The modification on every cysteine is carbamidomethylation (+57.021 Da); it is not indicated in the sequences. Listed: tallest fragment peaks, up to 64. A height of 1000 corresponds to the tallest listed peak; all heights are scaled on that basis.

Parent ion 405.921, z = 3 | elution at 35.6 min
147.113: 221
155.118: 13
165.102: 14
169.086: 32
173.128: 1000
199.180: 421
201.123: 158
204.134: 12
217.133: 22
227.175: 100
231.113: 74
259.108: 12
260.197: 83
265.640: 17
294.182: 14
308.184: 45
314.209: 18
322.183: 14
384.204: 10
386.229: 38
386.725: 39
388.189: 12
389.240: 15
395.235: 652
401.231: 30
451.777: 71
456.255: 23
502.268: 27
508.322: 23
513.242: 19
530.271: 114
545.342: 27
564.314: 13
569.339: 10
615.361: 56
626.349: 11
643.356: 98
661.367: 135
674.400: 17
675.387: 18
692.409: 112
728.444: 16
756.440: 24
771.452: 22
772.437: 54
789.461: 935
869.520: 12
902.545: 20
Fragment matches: 147.11 -> y1, 173.13 -> a2, 199.18 -> LL-CO internal, 201.12 -> b2, 227.18 -> LL internal, 260.20 -> y2, 314.21 -> b3, 386.23 -> y6-H2O++, 386.73 -> y6-NH3++, 389.24 -> y3, 395.24 -> y6++, 401.23 -> PFR internal, 451.78 -> y7++, 508.32 -> y8++, 530.27 -> PFRE internal, 545.34 -> y4, 643.36 -> PFREI internal, 674.40 -> y5-H2O, 675.39 -> y5-NH3, 692.41 -> y5, 771.45 -> y6-H2O, 772.44 -> y6-NH3, 789.46 -> y6, 902.55 -> y7
Top hit: SLLIPFREIK [99%]
Explained intensity: 87%
Bonds covered: 8 of 9
Precursor neutral mass: 1214.741 Da
Residues whose order the peaks leave open: S1-L2

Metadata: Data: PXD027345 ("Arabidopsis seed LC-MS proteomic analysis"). Sample: Arabidopsis thaliana. Cleavage enzyme: trypsin. The measurements used Q Exactive HF as the mass spectrometer and HCD for fragmentation.